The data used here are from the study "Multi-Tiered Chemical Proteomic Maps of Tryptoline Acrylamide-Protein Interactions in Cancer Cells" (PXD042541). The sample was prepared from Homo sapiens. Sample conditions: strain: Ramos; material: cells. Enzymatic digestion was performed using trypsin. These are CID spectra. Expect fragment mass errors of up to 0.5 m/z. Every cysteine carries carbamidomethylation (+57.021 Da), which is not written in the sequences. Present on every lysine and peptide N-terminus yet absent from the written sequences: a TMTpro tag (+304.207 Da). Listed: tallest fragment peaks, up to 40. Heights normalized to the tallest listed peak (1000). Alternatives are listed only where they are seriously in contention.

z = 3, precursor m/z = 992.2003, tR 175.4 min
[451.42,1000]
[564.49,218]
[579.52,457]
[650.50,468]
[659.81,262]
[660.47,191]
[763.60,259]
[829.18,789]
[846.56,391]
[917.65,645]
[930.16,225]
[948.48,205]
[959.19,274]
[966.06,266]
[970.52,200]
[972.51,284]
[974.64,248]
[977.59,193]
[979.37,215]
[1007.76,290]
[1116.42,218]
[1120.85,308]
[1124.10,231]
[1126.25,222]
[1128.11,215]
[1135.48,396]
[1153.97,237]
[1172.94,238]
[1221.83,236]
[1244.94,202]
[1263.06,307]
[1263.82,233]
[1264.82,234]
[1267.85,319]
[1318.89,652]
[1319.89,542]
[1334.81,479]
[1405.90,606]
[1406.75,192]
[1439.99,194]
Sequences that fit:
1. EEIQDASQLPPAFDLFEAFAK (weak, 60%)
Observed mass: 2973.579 Da
Interpreted peaks:
- y1, 451.42
- b9++, 659.81
- y12++, 829.18
- b6-H2O, 972.51
- b18++, 1153.97
- b20++, 1263.06
- b9, 1318.89
- b9 iso1, 1319.89